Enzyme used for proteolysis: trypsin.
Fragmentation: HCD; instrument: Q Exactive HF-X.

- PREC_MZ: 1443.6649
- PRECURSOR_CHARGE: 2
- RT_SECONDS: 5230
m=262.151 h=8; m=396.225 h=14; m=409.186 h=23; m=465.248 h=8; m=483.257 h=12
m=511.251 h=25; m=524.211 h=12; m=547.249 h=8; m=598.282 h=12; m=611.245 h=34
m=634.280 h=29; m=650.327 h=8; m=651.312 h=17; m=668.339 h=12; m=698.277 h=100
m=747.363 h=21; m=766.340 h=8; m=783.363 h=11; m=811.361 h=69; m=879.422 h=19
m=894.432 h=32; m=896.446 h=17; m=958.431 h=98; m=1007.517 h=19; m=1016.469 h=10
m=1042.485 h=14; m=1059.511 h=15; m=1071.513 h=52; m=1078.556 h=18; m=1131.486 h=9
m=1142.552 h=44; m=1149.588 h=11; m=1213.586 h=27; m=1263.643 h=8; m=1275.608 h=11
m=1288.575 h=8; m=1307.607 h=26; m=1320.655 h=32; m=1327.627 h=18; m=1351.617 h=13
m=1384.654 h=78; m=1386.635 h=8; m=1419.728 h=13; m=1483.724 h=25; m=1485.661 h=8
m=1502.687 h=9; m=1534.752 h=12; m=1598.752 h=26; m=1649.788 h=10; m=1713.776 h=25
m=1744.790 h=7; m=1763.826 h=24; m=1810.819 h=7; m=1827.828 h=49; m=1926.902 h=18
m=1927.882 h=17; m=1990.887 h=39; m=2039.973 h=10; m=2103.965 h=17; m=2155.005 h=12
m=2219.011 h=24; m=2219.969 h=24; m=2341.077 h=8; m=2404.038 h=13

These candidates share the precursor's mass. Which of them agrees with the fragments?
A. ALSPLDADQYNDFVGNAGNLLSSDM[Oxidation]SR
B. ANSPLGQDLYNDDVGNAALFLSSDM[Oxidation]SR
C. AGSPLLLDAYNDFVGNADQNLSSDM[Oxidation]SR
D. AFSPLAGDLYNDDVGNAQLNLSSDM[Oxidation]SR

Answer: B, ANSPLGQDLYNDDVGNAALFLSSDM[Oxidation]SR. Matching the b and y ions to the spectrum gives 9 for A, 28 for B, 6 for C and 7 for D.

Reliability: confident
Ion assignments: y2 (262.15), int. PLGQ (396.23), y3 (409.19), b5-H2O (465.25), b5 (483.26), int. PLGQD (511.25), y4 (524.21), y5-CH4SO (547.25), y5 (611.25), y6-CH4SO (634.28), b7-H2O (650.33), b7-NH3 (651.31), b7 (668.34), y6 (698.28), y7-CH4SO (747.36), b8-NH3 (766.34), b8 (783.36), y7 (811.36), b9-NH3 (879.42), y8-CH4SO (894.43), b9 (896.45), y8 (958.43), y9-CH4SO (1007.52), b10-NH3 (1042.49), b10 (1059.51), y9 (1071.51), y10-CH4SO (1078.56), y10 (1142.55), y11-CH4SO (1149.59), y11 (1213.59), y24-CH4SO++ (1275.61), b12 (1288.58), y24++ (1307.61), y13-CH4SO (1320.66), y12 (1327.63), y13 (1384.65), y14-CH4SO (1419.73), y14 (1483.72), b14-NH3 (1485.66), b14 (1502.69), y15-CH4SO (1534.75), y15 (1598.75), y16-CH4SO (1649.79), y16 (1713.78), b17 (1744.79), y17-CH4SO (1763.83), y17 (1827.83), y18 (1990.89), y19-CH4SO (2039.97), y19 (2103.97), y20-CH4SO (2155.01), y20 (2219.01)